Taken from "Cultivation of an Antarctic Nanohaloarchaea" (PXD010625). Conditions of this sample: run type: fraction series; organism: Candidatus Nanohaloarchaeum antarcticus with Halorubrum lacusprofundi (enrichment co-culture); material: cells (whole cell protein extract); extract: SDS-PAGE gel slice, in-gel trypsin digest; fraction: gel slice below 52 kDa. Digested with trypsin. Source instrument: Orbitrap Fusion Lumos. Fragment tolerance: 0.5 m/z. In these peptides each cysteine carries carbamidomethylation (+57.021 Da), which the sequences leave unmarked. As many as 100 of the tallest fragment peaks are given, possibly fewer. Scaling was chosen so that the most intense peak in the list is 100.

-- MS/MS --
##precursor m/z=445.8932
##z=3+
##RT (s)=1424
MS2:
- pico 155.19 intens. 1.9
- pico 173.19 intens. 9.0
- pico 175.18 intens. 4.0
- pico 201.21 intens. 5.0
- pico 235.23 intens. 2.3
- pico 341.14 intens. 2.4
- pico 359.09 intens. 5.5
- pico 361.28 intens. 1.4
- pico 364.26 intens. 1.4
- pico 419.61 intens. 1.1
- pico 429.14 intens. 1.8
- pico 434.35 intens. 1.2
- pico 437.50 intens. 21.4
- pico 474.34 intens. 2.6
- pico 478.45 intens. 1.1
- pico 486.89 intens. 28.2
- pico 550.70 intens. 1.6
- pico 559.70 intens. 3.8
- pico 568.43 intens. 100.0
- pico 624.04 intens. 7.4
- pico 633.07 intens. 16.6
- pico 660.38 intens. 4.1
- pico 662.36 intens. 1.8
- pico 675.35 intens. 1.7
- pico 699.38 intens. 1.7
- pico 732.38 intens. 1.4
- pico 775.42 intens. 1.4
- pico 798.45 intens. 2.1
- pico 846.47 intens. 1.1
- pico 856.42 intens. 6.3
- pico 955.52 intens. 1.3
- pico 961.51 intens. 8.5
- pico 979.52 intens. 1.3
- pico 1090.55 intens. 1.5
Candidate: AEYVGRGELADR
Reliability: 0.99
Runners-up: none
Formula: C56H90N18O20 | Calculated mass: 1334.6579 Da | Explained intensity: 81% | Residues the ladder does not order: G5-R6, G7-E8, L9-D11
Peaks accounted for: 175.18: y1, 474.34: y4, 660.38: y6, 437.50: y8^2+, 486.89: y9^2+, 568.43: y10^2+, 633.07: y11^2+, 201.21: b2, 798.45: y7-H2O, 856.42: y8-NH3, 624.04: y11-H2O^2+, 173.19: a2